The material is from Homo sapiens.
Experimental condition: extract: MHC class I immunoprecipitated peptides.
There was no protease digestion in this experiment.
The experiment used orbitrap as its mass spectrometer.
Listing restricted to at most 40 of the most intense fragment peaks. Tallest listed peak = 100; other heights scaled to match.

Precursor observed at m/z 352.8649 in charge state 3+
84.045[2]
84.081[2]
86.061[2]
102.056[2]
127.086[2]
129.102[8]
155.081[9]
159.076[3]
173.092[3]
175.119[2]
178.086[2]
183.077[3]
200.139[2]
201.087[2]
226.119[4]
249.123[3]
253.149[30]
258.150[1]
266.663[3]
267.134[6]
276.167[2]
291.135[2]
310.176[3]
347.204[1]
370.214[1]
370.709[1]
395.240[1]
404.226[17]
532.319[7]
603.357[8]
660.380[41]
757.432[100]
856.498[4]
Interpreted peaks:
757.432	y_8
660.380	y_7
253.149	y_8^3+
404.226	y_4
155.081	internal-PG
603.357	y_6
532.319	y_5
856.498	y_9
226.119	internal-PGA
183.077	b_2-H2O
266.663	y_5^2+
173.092	a_2
175.119	y_1
201.087	b_2
102.056	a_1
127.086	internal-PG-CO
276.167	y_2
200.139	internal-AK
84.081	imm(K-NH3)
84.045	imm(E-H2O)
347.204	y_3
370.709	y_8-NH3^2+
258.150	y_5-NH3^2+
370.214	y_8-H2O^2+
First choice: EAVPGAKGATR, 99%
Mods: none | Chemical formula: C44H77N15O15 | Precursor mass error: +0.5 ppm | Bonds covered: 9 of 10 | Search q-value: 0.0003 | From protein: SHC-transforming protein 1 (SHC1, P29353) | Protein's organism: Homo sapiens | Residues the ladder does not order: E1-A2